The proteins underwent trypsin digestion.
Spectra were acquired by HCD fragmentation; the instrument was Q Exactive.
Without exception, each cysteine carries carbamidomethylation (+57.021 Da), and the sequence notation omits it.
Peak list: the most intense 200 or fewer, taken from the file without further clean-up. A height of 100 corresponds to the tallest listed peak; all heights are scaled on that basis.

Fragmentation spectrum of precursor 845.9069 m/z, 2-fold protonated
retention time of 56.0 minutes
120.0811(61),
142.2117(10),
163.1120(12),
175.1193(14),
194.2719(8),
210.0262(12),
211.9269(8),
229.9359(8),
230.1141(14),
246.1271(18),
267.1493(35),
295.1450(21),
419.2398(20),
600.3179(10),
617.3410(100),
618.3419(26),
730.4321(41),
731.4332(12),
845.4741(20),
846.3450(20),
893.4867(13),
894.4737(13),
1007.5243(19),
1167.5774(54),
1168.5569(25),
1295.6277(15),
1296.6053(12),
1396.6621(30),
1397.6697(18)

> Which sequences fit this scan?
FFTQCNYLPTPFR
Probability: 0.99

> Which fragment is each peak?
120.08 imm. F, 175.12 y1, 230.11 TQ internal, 267.15 a2, 295.15 b2, 419.24 y3, 600.32 y5-NH3, 617.34 y5, 618.34 y5 13C, 730.43 y6, 731.43 y6 13C, 893.49 y7, 1007.52 y8, 1167.58 y9, 1295.63 y10, 1396.66 y11, 1397.67 y11 13C

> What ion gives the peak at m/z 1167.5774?
The ion y9 gives the peak at m/z 1167.5774; it corresponds to the last 9 residues (CNYLPTPFR), charge 1+.